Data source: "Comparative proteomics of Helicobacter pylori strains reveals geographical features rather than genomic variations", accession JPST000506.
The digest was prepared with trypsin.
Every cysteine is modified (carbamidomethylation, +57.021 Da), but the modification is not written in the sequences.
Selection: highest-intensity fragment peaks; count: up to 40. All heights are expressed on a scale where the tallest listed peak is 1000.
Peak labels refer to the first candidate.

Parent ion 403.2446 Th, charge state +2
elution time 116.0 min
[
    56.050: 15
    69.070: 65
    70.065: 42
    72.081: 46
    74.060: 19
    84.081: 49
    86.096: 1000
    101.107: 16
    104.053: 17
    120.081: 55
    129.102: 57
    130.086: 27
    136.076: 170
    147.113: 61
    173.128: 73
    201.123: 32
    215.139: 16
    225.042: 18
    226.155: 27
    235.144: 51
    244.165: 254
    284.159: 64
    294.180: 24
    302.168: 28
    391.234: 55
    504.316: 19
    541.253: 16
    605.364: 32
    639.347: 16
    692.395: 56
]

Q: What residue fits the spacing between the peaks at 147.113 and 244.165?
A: The gap amounts to 97.052; the matching residue is proline (P) at residue mass 97.053.

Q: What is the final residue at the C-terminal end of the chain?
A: K, that is, lysine.

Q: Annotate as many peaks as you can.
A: 70.065: immonium P, 74.060: immonium T, 84.081: immonium K-NH3, 86.096: immonium L/I, 101.107: immonium K, 120.081: immonium F, 129.102: y1-H2O, 130.086: y1-NH3, 147.113: y1, 173.128: a2, 201.123: b2, 215.139: int TL, 226.155: y2-H2O, 244.165: y2, 284.159: b3-H2O, 294.180: y5-H2O++, 302.168: b3, 391.234: y3, 504.316: y4, 605.364: y5, 692.395: y6

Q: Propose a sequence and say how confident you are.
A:
1. ISTLFPK (99%)

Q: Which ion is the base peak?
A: The identity of the m/z 86.096 peak is immonium L/I: the immonium ion of leucine or isoleucine.

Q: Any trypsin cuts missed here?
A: Missed sites: 0.